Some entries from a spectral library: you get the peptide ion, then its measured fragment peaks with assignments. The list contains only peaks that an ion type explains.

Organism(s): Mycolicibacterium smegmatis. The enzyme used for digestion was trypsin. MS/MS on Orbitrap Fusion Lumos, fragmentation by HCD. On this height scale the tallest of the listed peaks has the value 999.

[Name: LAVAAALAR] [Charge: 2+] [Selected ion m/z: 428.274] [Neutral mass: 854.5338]
	157.13 = 521 = a2
	185.13 = 999 = b2
	242.15 = 243 = internal AVA
	284.19 = 134 = b3
	430.28 = 218 = y4
	501.31 = 685 = y5
	572.35 = 964 = y6
	671.42 = 555 = y7
	742.45 = 275 = y8
Estimated confidence: 99%

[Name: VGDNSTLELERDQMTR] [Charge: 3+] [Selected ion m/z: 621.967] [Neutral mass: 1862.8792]
	157.10 = 75 = b2
	175.12 = 62 = y1
	272.12 = 46 = b3
	386.17 = 22 = b4
	524.76 = 78 = y8(2+)
	535.26 = 107 = y4
	589.28 = 77 = y9(2+)
	615.96 = 68 = p-H2O(3+)
	645.82 = 193 = y10(2+)
	696.35 = 263 = y11(2+)
	739.86 = 191 = y12(2+)
	796.88 = 341 = y13(2+)
	854.40 = 353 = y14(2+)
	882.91 = 999 = y15(2+)
Estimated confidence: 99%

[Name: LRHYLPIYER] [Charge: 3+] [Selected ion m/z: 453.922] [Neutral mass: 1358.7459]
	136.07 = 480 = Y immonium
	175.12 = 263 = y1
	270.19 = 108 = b2
	285.66 = 138 = b4(2+)
	339.18 = 320 = y5(2+)
	342.20 = 78 = b5(2+)
	407.25 = 465 = b3
	467.22 = 493 = y3
	542.32 = 131 = a4
	570.31 = 556 = b4
	580.30 = 276 = y4
	655.40 = 208 = a5
	677.36 = 999 = y5
	683.39 = 270 = b5
Estimated confidence: 99%